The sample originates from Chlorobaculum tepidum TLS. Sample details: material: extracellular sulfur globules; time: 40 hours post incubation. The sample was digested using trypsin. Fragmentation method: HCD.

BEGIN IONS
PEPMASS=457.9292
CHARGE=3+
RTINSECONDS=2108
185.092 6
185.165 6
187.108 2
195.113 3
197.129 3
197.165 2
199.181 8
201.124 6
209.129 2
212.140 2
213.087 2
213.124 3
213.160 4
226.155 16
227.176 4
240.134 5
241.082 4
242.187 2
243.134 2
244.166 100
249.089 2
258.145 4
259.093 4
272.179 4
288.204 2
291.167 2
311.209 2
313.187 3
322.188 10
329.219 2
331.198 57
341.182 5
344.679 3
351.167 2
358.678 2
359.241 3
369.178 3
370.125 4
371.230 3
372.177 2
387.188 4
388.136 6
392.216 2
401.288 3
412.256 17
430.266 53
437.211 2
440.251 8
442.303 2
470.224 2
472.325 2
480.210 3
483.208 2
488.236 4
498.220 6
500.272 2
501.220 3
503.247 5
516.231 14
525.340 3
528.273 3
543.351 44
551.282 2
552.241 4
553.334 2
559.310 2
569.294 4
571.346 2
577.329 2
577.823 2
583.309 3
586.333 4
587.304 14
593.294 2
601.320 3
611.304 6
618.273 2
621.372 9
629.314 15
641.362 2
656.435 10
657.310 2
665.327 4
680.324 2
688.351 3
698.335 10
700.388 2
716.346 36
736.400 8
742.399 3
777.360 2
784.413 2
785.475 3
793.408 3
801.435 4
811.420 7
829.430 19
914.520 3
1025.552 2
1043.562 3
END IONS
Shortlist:
#1 SLKEEELIVSPK, almost certain
Theoretical neutral mass: 1370.7657 Da
Error: +0.1 ppm
Cleavages seen: 9 of 11
Source protein: Helix-turn-helix type 11 domain-containing protein (CT1067, Q8KDI3)
Position in protein: 40-51
Precursor neutral mass: 1370.766 Da
Residues the ladder does not order: S1-L2, P11-K12
Labelled peaks:
244.166 y2
331.198 y3
430.266 y4
543.351 y5
716.346 b6
829.430 b7
412.256 y4-H2O
226.155 y2-H2O
516.231 KEEE internal
587.304 b5
656.435 y6
698.335 b6-H2O
440.251 b4-H2O
199.181 LI-CO internal
811.420 b7-H2O
388.136 EEE internal
201.124 b2
185.165 IV-CO internal
185.092 SP internal
240.134 KE-H2O internal
569.294 b5-H2O
213.160 IV internal
586.333 y10++
801.435 a7
258.145 KE internal
227.176 LI internal
241.082 EE-H2O internal
370.125 EEE-H2O internal
387.188 KEE internal
259.093 EE internal
272.179 y5++
313.187 y3-H2O
501.220 EEEL internal
371.230 LKE internal
369.178 KEE-H2O internal
1043.562 y9
688.351 a6
914.520 y8
525.340 y5-H2O
785.475 y7
187.108 VS internal
242.187 LK internal
329.219 b3
577.823 y10-NH3++
577.329 y10-H2O++
243.134 EL internal
358.678 b6++
500.272 LKEE internal
311.209 b3-H2O
1025.552 y9-H2O
559.310 a5
372.177 EEL internal